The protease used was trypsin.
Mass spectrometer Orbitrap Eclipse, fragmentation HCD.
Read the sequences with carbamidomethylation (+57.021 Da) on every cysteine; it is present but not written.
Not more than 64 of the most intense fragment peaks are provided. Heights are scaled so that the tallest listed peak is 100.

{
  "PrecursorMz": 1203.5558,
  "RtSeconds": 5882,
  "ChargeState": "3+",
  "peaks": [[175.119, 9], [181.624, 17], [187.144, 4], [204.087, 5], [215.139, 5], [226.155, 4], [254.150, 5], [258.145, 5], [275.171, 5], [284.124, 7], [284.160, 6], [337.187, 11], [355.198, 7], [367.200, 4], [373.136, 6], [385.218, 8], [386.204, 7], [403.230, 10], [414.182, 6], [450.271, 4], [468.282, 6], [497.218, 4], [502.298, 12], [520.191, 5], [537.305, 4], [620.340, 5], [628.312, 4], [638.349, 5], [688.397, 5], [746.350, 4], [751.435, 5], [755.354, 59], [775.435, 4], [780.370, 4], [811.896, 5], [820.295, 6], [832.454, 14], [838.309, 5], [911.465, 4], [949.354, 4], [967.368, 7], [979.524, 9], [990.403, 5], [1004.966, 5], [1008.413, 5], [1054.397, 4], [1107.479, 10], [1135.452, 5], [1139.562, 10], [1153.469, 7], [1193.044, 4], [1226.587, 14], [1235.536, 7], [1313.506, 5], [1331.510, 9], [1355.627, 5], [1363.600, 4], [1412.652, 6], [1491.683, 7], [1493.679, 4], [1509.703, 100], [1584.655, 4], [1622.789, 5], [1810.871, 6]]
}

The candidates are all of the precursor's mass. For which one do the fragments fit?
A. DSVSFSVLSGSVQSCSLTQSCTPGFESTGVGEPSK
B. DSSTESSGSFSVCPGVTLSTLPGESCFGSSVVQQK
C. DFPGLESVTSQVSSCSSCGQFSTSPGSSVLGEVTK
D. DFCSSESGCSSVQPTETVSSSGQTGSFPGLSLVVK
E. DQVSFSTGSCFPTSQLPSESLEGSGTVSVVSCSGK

Candidate B: DSSTESSGSFSVCPGVTLSTLPGESCFGSSVVQQK.

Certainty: 99%
Assigned peaks: 187.144 int. TL-CO; 215.139 int. TL; 254.150 int. PGV; 258.145 y2-NH3; 275.171 y2; 284.124 int. PGE; 355.198 int. PGVT; 373.136 b4-H2O; 385.218 y3-H2O; 386.204 y3-NH3; 403.230 y3; 414.182 int. VCPG; 468.282 int. PGVTL; 502.298 y4; 520.191 b5; 688.397 y6; 746.350 y14-H2O²⁺; 755.354 y14²⁺; 775.435 y7; 811.896 y15²⁺; 820.295 b9-H2O; 832.454 y8; 838.309 b9; 967.368 b10-H2O; 979.524 y9; 1054.397 b11-H2O; 1139.562 y10; 1153.469 b12-H2O; 1226.587 y11; 1313.506 b13-H2O; 1331.510 b13; 1355.627 y12; 1412.652 y13; 1491.683 y14-H2O; 1509.703 y14; 1584.655 b16; 1622.789 y15; 1810.871 y17